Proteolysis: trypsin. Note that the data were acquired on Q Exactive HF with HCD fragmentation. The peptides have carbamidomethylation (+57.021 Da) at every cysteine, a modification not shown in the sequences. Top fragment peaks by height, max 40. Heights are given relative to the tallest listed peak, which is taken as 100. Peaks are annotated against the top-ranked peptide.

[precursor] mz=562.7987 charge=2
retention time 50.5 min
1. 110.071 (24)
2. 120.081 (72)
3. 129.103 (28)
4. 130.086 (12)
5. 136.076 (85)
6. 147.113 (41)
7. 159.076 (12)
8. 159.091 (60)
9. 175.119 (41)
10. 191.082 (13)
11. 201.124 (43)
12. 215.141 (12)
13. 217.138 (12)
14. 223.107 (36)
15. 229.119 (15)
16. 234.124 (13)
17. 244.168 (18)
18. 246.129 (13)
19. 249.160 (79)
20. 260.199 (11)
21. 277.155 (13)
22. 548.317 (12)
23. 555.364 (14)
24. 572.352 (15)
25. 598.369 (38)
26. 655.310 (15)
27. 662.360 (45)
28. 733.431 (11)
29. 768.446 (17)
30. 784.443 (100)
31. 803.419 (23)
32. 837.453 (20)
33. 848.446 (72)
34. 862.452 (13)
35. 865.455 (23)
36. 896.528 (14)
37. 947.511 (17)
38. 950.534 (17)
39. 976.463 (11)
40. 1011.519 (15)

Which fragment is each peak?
{"y1": 175.12, "y4": 548.32, "y5": 662.36, "y6": 848.45, "y7": 1011.52, "b2": 277.16, "y5-CH4SO": 598.37, "y6-CH4SO": 784.44, "y7-CH4SO": 947.51, "a2": 249.16, "Y immonium": 136.08, "W immonium": 159.09}

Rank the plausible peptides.
LYWNLM(+15.99)LR, probability 99%

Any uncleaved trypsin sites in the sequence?
Missed sites: 0.

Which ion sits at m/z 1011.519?
m/z 1011.519 represents y7, namely the last 7 residues (YWNLMLR), charge 1+.

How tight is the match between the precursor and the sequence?
The expected m/z is 562.7997, making the error -1.8 ppm.